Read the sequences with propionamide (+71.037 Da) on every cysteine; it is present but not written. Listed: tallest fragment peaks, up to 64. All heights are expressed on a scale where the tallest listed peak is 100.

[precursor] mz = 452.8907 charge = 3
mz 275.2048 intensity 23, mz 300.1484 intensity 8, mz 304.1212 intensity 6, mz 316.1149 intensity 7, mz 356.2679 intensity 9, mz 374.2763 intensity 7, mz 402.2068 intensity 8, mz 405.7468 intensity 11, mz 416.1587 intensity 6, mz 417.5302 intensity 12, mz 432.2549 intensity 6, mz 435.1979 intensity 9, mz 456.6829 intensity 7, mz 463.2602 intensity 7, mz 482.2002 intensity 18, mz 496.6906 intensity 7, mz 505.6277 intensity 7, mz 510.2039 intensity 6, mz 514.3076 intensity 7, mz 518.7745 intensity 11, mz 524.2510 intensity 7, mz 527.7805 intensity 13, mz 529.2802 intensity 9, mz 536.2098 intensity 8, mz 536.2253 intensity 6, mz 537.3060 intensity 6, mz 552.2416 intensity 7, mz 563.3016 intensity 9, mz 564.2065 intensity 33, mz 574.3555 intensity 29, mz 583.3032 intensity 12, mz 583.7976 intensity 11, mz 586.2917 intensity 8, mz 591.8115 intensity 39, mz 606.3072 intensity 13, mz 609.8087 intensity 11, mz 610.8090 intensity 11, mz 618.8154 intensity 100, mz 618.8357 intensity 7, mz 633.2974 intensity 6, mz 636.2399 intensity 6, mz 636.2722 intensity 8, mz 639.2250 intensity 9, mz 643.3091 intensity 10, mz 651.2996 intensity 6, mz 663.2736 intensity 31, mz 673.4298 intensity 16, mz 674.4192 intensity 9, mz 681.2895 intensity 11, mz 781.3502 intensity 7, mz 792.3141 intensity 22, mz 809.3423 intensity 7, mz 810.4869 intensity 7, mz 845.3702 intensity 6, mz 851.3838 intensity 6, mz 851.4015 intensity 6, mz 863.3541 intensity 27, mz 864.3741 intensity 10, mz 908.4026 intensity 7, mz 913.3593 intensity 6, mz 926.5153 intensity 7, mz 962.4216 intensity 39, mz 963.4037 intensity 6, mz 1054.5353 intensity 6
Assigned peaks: 275.2048 [y2], 374.2763 [y3], 574.3555 [y5], 673.4298 [y6], 810.4869 [y7], 405.7468 [y7 2+], 463.2602 [y8 2+], 527.7805 [y9 2+], 563.3016 [y10 2+], 591.8115 [y11 2+], 456.6829 [b8 2+], 356.2679 [y3-H2O], 518.7745 [y9-H2O 2+], 583.3032 [y11-NH3 2+], 316.1149 [AED internal]
Suggested sequence: CGAEDHVEAVKK (99%)
Molecular formula: C56H93N17O20S | Calculated mass: 1355.6503 Da | Explained intensity: 26% | Backbone bonds with an ion: 10 of 11 | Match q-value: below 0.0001 | From protein: Alanyl-tRNA editing protein Aarsd1 (AARSD1, Q9BTE6) | Residues: 266-277 | Protein's organism: Homo sapiens | Stretches of unproven order: none

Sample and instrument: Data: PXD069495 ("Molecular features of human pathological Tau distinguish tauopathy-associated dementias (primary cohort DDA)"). organism=Homo sapiens. Sample details: material: cerebral cortex; clinical group: chronic traumatic encephalopathy; extract: sarkosyl-insoluble fraction. Peptides were generated by digestion with trypsin. The mass spectrometer used for acquisition was timsTOF Pro.